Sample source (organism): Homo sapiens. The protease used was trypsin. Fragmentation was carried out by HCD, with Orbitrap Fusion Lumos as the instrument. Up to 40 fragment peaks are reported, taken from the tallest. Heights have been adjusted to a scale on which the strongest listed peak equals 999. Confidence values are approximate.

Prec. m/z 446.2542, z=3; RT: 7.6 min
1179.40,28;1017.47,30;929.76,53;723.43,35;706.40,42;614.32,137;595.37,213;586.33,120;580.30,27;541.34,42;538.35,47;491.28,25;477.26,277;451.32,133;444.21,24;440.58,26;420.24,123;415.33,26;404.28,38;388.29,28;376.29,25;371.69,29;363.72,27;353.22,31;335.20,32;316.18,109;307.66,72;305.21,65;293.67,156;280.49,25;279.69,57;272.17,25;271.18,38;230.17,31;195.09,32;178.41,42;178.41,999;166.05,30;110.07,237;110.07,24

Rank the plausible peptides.
(tmtpro)-DGHQGSK(tmtpro) - 0.99

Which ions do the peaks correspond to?
451.32  y1 +K(tmtpro)
538.35  y2 +S
595.37  y3 +G
723.43  y4 +Q
420.24  b1 +(tmtpro)-D
477.26  b2 +G
614.32  b3 +H
307.66  b3++
371.69  b4++ +Q
706.40  y4-NH3
353.22  y4-H2O++
586.33  a3
440.58  precursor-NH3+++
195.09  internal-GH
110.07  immonium H
305.21  tag ion

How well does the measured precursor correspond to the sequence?
Error in ppm: +1.2 (calculated m/z 446.2537).